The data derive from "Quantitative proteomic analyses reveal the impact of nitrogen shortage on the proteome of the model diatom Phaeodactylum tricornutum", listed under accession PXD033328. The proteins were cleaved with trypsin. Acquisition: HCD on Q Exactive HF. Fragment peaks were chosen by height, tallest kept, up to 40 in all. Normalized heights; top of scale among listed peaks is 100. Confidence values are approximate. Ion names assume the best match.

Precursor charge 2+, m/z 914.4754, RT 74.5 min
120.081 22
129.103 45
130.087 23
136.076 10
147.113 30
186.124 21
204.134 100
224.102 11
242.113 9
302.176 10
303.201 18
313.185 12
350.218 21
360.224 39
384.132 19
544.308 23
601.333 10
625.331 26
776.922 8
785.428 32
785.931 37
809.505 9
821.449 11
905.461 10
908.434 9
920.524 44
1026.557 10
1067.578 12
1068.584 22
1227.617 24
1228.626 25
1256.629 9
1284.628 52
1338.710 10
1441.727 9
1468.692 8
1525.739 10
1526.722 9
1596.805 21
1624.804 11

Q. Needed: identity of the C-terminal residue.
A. It is lysine (K).

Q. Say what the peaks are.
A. 204.134 y2; 1284.628 b11; 129.103 y1-18; 920.524 b8; 360.224 y4; 785.931 y15^2 M+1; 785.428 y15^2; 147.113 y1; 625.331 b5; 1228.626 b10 M+1; 1227.617 b10; 130.087 y1-17; 544.308 y6; 120.081 imm(F); 186.124 y2-18; 303.201 y3; 1067.578 b9; 1624.804 b15; 821.449 b7; 224.102 internal-GPS-18; 1525.739 b14; 905.461 precursor-18^2; 601.333 y7; 242.113 internal-GPS; 908.434 y9; 776.922 y15-17^2

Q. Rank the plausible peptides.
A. [+42.0106]-TDPLRPVVFC[+57.0215]GPSGVGK
Confidence: almost certain, 99%

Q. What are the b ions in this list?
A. b5, b7, b8, b9, b10, b11, b14 and b15.

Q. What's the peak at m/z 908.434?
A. The signal at m/z 908.434 corresponds to y9, namely the last 9 residues (FCGPSGVGK), charge 1+.